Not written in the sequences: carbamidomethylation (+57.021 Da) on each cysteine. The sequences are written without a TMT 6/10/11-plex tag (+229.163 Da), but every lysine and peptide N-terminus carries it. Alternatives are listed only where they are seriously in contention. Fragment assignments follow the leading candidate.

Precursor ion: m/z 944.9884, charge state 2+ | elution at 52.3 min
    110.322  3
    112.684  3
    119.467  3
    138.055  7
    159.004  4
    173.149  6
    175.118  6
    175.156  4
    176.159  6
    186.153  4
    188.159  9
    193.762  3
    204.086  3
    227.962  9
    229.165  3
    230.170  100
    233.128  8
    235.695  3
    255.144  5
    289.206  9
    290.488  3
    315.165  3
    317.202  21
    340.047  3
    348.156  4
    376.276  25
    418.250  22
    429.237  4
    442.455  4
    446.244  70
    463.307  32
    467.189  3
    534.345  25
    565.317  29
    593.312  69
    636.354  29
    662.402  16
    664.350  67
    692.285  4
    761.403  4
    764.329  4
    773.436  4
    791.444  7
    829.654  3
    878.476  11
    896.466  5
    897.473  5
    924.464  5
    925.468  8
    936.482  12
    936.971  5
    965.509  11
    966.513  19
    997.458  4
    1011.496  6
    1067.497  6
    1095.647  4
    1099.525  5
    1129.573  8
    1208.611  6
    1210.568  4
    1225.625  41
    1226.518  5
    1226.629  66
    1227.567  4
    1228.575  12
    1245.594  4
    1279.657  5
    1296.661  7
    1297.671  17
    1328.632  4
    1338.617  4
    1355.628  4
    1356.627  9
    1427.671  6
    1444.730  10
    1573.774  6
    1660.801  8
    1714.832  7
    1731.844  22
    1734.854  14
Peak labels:
y1: 376.28
y2: 463.31
y3: 534.35
y4: 662.40
y5: 791.44
y6: 878.48
y7: 965.51
y9: 1225.63
y10: 1296.66
b1: 317.20
b2: 446.24
b3: 593.31
b4: 664.35
b5: 761.40
b6: 924.46
b7: 1011.50
b9: 1227.57
b10: 1355.63
y5-H2O: 773.44
a1: 289.21
a2: 418.25
a3: 565.32
a4: 636.35
a6: 896.47
precursor-NH3++: 936.48
EFA internal: 348.16
PYSSEQ internal: 692.29
cleaved tag: 230.17
a6 M+1: 897.47
Sequence: SEFAPYSSEQASK
Estimated confidence: almost certain
Formula: C78[13C]8H131N17[15N]2O28; Precursor mass error: +0.1 ppm; Share of listed intensity explained: 63%; Bond coverage: 12 of 12; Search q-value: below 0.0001; Species: Drosophila melanogaster; Neutral mass: 1887.962 Da

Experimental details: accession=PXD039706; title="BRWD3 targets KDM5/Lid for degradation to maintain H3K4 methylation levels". The analysed material came from Drosophila melanogaster. Experimental condition: material: embryos; time: 18-24 h after egg laying; extract: anti-HA immunoprecipitation; mixed conditions: BRWD3-HA IP and Oregon-R control IP, 3 replicates each. Peptides were generated by digestion with trypsin. Instrument: Orbitrap Fusion (fragmentation by HCD).